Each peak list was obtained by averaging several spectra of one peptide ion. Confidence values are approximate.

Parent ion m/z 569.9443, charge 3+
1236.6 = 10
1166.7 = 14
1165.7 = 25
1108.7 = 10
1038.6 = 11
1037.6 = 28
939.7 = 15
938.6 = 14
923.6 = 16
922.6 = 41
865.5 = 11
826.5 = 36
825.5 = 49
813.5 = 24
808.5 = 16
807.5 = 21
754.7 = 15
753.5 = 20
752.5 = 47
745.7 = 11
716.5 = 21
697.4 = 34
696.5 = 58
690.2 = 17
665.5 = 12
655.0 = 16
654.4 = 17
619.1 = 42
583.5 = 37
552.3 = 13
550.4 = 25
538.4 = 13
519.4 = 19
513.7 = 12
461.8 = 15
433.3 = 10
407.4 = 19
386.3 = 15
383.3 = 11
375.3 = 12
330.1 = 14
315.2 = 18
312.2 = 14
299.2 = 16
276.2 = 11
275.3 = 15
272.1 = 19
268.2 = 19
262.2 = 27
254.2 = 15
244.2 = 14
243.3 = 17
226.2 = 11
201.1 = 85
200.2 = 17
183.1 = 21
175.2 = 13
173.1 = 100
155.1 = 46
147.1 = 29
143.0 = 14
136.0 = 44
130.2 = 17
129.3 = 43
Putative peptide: AEEAAAGADGLSDFQKK - 0.99
Calculated monoisotopic mass: 1706.8111 Da
Share of listed intensity explained: 48%
Order not fixed by the main ion series: A1-E2, F14-Q15
Marked peaks: y1+ +K at 147.1; y2+ +K at 275.3; y4+ +FQ at 550.4; y5+ +D at 665.5; y6+ +S at 752.5; y7+ +L at 865.5; y7++ at 433.3; y8+ +G at 922.6; y8++ at 461.8; y9+ +D at 1037.6; y9++ at 519.4; y10+ +A at 1108.7; y11+ +G at 1165.7; y11++ at 583.5; y12+ +A at 1236.6; y12++ at 619.1; y13++ +A at 654.4; y14++ +A at 690.2; b2+ +AE at 201.1; b3+ +E at 330.1; b2-H2O+ at 183.1; b3-H2O+ at 312.2; b4-H2O+ at 383.3; a2+ at 173.1; y6+ iso1 at 753.5; y8+ iso1 at 923.6; y9+ iso1 at 1038.6; y11+ iso1 at 1166.7

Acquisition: Source species: Zea mays. These are HCD spectra. Fragment tolerance: 0.5 m/z.